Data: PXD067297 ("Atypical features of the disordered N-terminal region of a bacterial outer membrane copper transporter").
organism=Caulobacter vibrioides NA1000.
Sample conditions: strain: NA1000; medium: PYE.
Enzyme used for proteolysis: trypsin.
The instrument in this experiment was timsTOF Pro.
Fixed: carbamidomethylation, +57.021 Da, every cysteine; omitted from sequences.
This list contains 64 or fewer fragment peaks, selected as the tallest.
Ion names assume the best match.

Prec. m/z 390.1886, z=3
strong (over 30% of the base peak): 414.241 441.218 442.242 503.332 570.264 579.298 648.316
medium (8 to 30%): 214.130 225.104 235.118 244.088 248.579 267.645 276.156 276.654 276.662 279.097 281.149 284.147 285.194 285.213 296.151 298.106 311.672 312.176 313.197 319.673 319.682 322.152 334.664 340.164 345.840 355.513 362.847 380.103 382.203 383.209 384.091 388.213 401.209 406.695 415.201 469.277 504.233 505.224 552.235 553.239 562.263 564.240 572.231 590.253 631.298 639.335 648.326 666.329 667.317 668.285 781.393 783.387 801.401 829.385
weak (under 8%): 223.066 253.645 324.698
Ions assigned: [(214.130, "b(2)"), (281.149, "b(5)-H2O 2+"), (313.197, "b(3)"), (322.152, "y(3)-H2O"), (340.164, "y(3)"), (406.695, "b(7)-NH3 2+"), (415.201, "b(7) 2+"), (442.242, "b(4)"), (562.263, "b(5)-NH3"), (579.298, "b(5)"), (590.253, "y(5)"), (648.326, "b(6)-H2O"), (666.329, "b(6)"), (801.401, "a(7)"), (829.385, "b(7)")]
Best hit: GRVEHSYPHS
Certainty: 0.98
Modified residues: none
Precursor error: +1.6 ppm
Share of listed intensity explained: 26%
From protein: Isoleucine--tRNA ligase (ileS, Q9AAA5)
Observed mass: 1167.544 Da
Specificity: one end was not made by the enzyme
Order taken from the database: G1-R2, P8-S10